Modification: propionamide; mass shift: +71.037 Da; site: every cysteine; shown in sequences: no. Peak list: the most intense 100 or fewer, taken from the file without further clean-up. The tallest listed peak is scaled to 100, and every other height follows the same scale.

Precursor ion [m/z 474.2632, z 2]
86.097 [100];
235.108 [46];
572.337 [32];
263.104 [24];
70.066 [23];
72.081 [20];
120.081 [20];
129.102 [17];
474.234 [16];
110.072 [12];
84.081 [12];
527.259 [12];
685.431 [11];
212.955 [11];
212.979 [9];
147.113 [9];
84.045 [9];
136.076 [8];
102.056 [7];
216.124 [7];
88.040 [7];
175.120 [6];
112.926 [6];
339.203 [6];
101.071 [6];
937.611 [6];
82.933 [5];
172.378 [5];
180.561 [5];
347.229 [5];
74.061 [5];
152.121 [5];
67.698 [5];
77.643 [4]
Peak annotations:
70.066: imm(P)
84.045: imm(Q-NH3)
84.081: imm(K-NH3)
86.097: imm(L/I)
88.040: a1+
101.071: imm(Q)
120.081: imm(F)
129.102: y1-H2O+
147.113: y1+
235.108: a2+
263.104: b2+
339.203: internal-LPQ
347.229: y3+
572.337: y5+
685.431: y6+
Best hit: DFLPQLSK - fairly confident
PTMs: none
Molecular formula: C44H70N10O13
Theoretical neutral mass: 946.5124 Da
Precursor mass error: -0.6 ppm
Share of listed intensity explained: 68%
Backbone bonds with an ion: 4 of 7
Organism: Bos taurus
Residues whose order the peaks leave open: D1-F2, P4-Q5, L6-S7

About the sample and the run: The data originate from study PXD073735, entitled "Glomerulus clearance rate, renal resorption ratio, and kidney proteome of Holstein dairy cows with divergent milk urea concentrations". The sample originates from Bos taurus. Experimental condition: strain: German Holstein; material: kidney cortex and medulla; medium: total mixed ration, 15% crude protein. Protease used: trypsin. Spectra from Q Exactive HF.